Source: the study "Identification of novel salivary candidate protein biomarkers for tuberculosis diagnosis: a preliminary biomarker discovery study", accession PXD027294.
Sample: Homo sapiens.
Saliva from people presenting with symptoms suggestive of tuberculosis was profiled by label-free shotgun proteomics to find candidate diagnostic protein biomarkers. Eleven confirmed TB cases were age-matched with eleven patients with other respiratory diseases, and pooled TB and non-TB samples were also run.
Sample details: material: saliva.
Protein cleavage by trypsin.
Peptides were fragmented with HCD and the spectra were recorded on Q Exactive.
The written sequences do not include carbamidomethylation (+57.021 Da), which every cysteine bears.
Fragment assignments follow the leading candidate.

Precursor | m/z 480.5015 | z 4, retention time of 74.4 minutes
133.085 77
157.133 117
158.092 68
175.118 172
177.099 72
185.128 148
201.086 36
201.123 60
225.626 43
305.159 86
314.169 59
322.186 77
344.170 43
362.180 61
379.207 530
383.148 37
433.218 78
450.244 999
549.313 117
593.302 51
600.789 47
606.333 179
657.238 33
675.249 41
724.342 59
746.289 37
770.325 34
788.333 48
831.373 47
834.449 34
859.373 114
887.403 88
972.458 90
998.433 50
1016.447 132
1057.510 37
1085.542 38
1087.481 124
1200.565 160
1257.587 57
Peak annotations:
- y1 +R, 175.118
- y2 +F, 322.186
- y3 +G, 379.207
- y4 +A, 450.244
- y4^2, 225.626
- y5 +V, 549.313
- y6 +G, 606.333
- y8 +DI, 834.449
- b2 +IA, 185.128
- b3 +E, 314.169
- b7, 859.373
- b8 +L, 972.458
- b9 +I, 1085.542
- b10 +D, 1200.565
- b10^2, 600.789
- y1-NH3, 158.092
- y2-NH3, 305.159
- y3-NH3, 362.180
- y4-NH3, 433.218
- a2, 157.133
- internal AE, 201.086
- internal MNH, 383.148
Assignment: IAEYMNHLIDIGVAGFR (firm, 99%)
Modifications: none
Calculated monoisotopic mass: 1917.9771 Da
Mass error: -0.1 ppm
Matched intensity: 75%
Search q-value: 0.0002
Measured neutral mass: 1917.977 Da
Order taken from the database: I1-A2, Y4-H7